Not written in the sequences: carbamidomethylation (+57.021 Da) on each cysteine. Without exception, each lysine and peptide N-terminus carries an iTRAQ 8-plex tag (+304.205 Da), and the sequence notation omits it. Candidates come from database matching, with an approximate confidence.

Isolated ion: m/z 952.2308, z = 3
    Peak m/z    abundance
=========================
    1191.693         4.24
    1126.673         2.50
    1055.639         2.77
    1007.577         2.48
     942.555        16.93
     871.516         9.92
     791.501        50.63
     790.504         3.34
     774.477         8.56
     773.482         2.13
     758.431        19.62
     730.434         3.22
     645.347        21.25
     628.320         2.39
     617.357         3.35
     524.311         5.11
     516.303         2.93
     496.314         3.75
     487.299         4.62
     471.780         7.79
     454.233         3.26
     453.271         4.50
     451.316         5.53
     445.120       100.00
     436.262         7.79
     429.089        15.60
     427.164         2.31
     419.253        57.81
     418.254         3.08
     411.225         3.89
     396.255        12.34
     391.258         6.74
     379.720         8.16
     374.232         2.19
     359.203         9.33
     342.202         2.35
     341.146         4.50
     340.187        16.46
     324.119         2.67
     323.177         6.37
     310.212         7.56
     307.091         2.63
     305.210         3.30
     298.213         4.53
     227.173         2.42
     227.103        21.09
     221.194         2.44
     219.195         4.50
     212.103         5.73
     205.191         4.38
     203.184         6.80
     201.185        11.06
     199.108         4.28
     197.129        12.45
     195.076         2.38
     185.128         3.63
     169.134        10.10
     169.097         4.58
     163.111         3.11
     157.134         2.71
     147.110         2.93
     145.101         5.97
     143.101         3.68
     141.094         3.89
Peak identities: y1 +K (451.316), y4 +PSR (791.501), y4^2 (396.255), y6 +TD (1007.577), y8 +AL (1191.693), b1 +N (419.253), b2 +P (516.303), b3 +E (645.347), b4 +I (758.431), b5 +L (871.516), b6 +A (942.555), b7 +I (1055.639), b8 +A (1126.673), y4-H2O (773.482), y4-NH3 (774.477), b3-NH3 (628.320), a1 (391.258), a3 (617.357), a4 (730.434), ILA internal (298.213), PVL internal (310.212), PEI internal (340.187), LLD internal (342.202), PEIL internal (453.271), PEILA internal (524.311), intact tag (305.210)
Putative IDs:
1) NPEILAIAPVLLDALTDPSRK (0.99)
PTMs: only the fixed ones
Elemental formula: C115[13C]14H220N32[15N]2O37
Intensity explained: 47%
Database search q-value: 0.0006
Neutral mass: 2853.671 Da
Order not shown by the fragments: P9-D13, A14-L15, T16-D17, P18-R20

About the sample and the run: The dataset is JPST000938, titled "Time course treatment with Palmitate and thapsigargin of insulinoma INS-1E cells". Sample origin: Rattus rattus. The peptides result from digestion with trypsin. Instrument = LTQ Orbitrap Velos; fragmentation = HCD.